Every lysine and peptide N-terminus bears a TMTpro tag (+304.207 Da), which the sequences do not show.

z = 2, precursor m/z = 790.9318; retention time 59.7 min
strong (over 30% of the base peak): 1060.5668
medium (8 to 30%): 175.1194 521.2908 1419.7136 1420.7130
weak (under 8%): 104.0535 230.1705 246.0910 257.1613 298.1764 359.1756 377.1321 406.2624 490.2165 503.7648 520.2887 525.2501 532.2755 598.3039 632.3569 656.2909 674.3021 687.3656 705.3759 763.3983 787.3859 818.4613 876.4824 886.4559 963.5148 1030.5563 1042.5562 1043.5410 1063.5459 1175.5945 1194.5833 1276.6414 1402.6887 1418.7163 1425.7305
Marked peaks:
175.1194 → y1 +R
632.3569 → y6
763.3983 → y7 +M
876.4824 → y8 +I
963.5148 → y9 +S
1060.5668 → y10 +P
1175.5945 → y11 +D
406.2624 → b1 +T
521.2908 → b2 +D
705.3759 → b4 +PS
818.4613 → b5 +I
1063.5459 → b8 +MGG
1194.5833 → b9 +M
257.1613 → y2-NH3
1042.5562 → y10-H2O
1043.5410 → y10-NH3
687.3656 → b4-H2O
246.0910 → int. MGG
298.1764 → int. PSI
359.1756 → int. IMGG
377.1321 → int. MGGM
104.0535 → imm. M
Likeliest peptide: TDPSIMGGMIVR 99%
Theoretical neutral mass: 1579.8387 Da
Error: +6.6 ppm
Explained intensity: 78%
Bond coverage: 9 of 11
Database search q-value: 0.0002
Protein match: ATP synthase peripheral stalk subunit OSCP, mitochondrial (Atp5po, Q9DB20)
Residues: 177-188
Species: Mus musculus
Order taken from the database: I10-V11

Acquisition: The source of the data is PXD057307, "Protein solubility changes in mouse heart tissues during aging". Taxonomy: Mus musculus. The study examines how protein solubility changes in mouse heart tissue with aging, profiling soluble and insoluble protein fractions. Samples from different ages were labeled with 18-plex TMT, pooled and fractionated, so each run holds all conditions. Sample details: material: heart tissue; fraction: 40. Peptides were produced with trypsin as the protease. Fragmentation was carried out by HCD, with Q Exactive HF as the instrument.